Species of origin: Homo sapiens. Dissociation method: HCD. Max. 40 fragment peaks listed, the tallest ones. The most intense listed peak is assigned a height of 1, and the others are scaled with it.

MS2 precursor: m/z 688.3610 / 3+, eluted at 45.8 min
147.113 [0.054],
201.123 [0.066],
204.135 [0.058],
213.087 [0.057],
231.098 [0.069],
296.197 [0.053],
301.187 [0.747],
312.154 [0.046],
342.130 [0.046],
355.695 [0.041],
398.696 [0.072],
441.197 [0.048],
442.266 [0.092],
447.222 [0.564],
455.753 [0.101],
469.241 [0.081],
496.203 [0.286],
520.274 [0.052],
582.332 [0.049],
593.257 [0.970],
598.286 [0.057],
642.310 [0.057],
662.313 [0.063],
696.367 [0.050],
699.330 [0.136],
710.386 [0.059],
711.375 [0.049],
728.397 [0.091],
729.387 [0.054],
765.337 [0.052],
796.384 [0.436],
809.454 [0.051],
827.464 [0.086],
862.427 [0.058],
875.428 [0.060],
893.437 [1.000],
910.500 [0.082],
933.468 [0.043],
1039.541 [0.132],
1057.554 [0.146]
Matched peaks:
147.11: y1 +K
204.14: y2 +G
301.19: y3 +P
642.31: y6 +PED
699.33: y7 +G
796.38: y8 +P
398.70: y8++
893.44: y9 +P
447.22: y9++
201.12: b2 +IS
442.27: b4 +LQ
728.40: b7 +GTQ
827.46: b8 +V
1057.55: b10 +TE
296.20: b3-H2O
710.39: b7-H2O
711.38: b7-NH3
809.45: b8-H2O
910.50: b9-H2O
1039.54: b10-H2O
213.09: int. DP
231.10: int. TE
342.13: int. PED
496.20: int. PGPED
593.26: int. PPGPED
Assignment: ISLQGTQVTELPPGPEDPGK
Confidence: almost certain
Formula: C90H147N23O32
Error: +1.4 ppm
Explained intensity: 86%
Backbone bonds with an ion: 12 of 19
Observed mass: 2062.061 Da
Residues the ladder does not order: I1-S2, L3-Q4, G5-Q7, T9-E10, P15-D17